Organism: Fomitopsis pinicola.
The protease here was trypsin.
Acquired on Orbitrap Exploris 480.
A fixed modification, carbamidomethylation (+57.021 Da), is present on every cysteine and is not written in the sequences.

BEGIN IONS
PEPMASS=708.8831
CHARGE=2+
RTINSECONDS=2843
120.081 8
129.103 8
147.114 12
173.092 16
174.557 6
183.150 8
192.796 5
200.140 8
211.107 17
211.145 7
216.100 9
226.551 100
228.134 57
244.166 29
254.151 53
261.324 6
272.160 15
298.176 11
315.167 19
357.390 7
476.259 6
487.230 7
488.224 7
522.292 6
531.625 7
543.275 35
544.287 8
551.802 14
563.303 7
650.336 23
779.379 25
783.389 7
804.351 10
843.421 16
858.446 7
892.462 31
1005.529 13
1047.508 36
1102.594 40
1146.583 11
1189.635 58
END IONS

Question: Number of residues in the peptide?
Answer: Residues: 13.

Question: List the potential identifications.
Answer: VQSPLLESSSIEK (prob. 99%)

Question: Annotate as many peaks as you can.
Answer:
- y1-H2O+, 129.103
- y1+, 147.114
- internal PL-CO, 183.150
- a2+, 200.140
- b2-NH3+, 211.107
- internal PL, 211.145
- internal QS, 216.100
- b2+, 228.134
- internal SPL, 298.176
- b3+, 315.167
- y10++, 551.802
- y5+, 563.303
- y6+, 650.336
- y7+, 779.379
- y8+, 892.462
- y10+, 1102.594
- y11+, 1189.635

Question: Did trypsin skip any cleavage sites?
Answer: None present.

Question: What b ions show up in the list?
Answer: b2 and b3.

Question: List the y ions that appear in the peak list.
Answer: y1, y5, y6, y7, y8, y10 and y11.

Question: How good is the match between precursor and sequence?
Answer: Against the calculated m/z of 708.8827, the error is +0.6 ppm.